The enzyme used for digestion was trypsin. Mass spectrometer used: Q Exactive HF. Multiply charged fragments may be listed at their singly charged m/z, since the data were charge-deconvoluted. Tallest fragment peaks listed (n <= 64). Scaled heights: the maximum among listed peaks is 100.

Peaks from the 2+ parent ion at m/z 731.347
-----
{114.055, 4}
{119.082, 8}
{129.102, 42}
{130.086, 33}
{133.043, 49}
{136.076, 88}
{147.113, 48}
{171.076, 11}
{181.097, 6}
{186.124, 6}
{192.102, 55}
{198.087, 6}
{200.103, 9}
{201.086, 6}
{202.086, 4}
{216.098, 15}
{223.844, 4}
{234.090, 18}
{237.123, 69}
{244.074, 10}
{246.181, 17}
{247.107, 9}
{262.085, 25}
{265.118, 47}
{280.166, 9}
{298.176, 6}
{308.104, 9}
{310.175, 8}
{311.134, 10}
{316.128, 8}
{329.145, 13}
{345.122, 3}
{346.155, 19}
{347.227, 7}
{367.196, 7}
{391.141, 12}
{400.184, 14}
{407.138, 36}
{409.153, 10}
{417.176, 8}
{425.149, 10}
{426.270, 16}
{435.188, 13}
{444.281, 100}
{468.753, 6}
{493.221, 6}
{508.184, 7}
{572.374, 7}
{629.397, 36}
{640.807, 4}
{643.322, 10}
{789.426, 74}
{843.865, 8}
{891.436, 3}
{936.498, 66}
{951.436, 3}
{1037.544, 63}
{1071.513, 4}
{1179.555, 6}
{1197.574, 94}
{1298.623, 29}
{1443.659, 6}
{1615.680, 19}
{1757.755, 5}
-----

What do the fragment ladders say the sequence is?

The precursor has m/z 731.347 and charge 2+, which gives a neutral mass of 1460.679 Da.

Reading the y ions from the C-terminus, with water plus a proton (19.018) as the start:
y1 147.113: +128.095 = K
y2 246.181: +99.068 = V
y3 347.227: +101.046 = T
y4 444.281: +97.054 = P
y5 572.374: +128.093 = K
y6 629.397: +57.023 = G
y7 789.426: +160.029 = C(+57.02)
y8 936.498: +147.072 = F
y9 1037.544: +101.046 = T
y10 1197.574: +160.030 = C(+57.02)
y11 1298.623: +101.049 = T
Spacing between the final y ion and MH+: 163.06 = Y

b ladder from the N-terminus, baseline proton = 1.007:
b2 265.118: +264.111 = possibly T + Y
b3 425.149: +160.031 = C(+57.02)

Matched to YTC[+57.0215]TFC[+57.0215]GKPTVK, 1460.679 Da calc.

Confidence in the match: confident
Fragment ions: 129.102 y1-H2O | 130.086 y1-NH3 | 133.043 Imm-C(cam) | 136.076 Imm-Y | 147.113 y1 | 186.124 GK internal | 234.090 TC[+57.0215]-CO internal | 237.123 a2 | 244.074 TC[+57.0215]-H2O internal | 246.181 y2 | 247.107 b2-H2O | 262.085 TC[+57.0215] internal | 265.118 b2 | 280.166 PTV-H2O internal | 298.176 PTV internal | 308.104 FC[+57.0215] internal | 346.155 C[+57.0215]GK internal | 347.227 y3 | 391.141 C[+57.0215]TF-H2O internal | 407.138 b3-H2O | 409.153 C[+57.0215]TF internal | 425.149 b3 | 426.270 y4-H2O | 444.281 y4 | 468.753 y8^2 | 493.221 FC[+57.0215]GK internal | 508.184 b4-H2O | 572.374 y5 | 629.397 y6 | 640.807 y11-H2O^2 | 789.426 y7 | 936.498 y8 | 1037.544 y9 | 1179.555 y10-H2O | 1197.574 y10 | 1298.623 y11